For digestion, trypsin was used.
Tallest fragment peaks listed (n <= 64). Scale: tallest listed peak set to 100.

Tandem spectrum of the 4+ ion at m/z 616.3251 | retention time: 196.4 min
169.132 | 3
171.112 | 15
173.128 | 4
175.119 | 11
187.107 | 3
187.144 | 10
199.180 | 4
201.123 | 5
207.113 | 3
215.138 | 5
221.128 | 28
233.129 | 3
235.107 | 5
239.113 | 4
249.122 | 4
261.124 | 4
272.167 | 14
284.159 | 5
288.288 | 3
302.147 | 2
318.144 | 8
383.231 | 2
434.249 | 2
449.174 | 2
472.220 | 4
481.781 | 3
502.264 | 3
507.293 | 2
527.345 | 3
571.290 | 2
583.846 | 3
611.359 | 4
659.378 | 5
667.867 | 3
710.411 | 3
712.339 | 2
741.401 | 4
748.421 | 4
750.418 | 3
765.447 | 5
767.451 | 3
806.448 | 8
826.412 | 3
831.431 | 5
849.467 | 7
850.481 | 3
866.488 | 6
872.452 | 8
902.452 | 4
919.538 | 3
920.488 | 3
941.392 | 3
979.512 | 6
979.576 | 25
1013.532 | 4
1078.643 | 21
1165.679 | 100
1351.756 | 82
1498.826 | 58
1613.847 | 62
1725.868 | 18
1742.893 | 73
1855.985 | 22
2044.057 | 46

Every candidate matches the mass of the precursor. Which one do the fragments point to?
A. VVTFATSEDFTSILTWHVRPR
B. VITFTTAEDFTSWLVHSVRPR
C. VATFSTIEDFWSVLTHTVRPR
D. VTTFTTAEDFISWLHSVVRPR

Answer: C

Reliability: confident, 99%
Interpreted peaks: [(171.112, "b2"), (173.128, "int. TV-CO"), (175.119, "y1"), (187.107, "int. SV"), (187.144, "int. TI-CO"), (201.123, "int. TV"), (207.113, "int. FS-CO"), (215.138, "int. TI"), (221.128, "int. TF-CO"), (235.107, "int. FS"), (239.113, "int. TH"), (249.122, "int. TF"), (272.167, "y2"), (383.231, "y6²⁺"), (481.781, "y8-NH3²⁺"), (527.345, "y4"), (611.359, "y5-NH3"), (667.867, "y11-NH3²⁺"), (741.401, "y12-NH3²⁺"), (748.421, "y6-NH3"), (765.447, "y6"), (831.431, "b8-H2O"), (849.467, "y7-NH3"), (866.488, "y7"), (979.576, "y8"), (1013.532, "y17-H2O²⁺"), (1078.643, "y9"), (1165.679, "y10"), (1351.756, "y11"), (1498.826, "y12"), (1613.847, "y13"), (1725.868, "y14-NH3"), (1742.893, "y14"), (1855.985, "y15"), (2044.057, "y17")]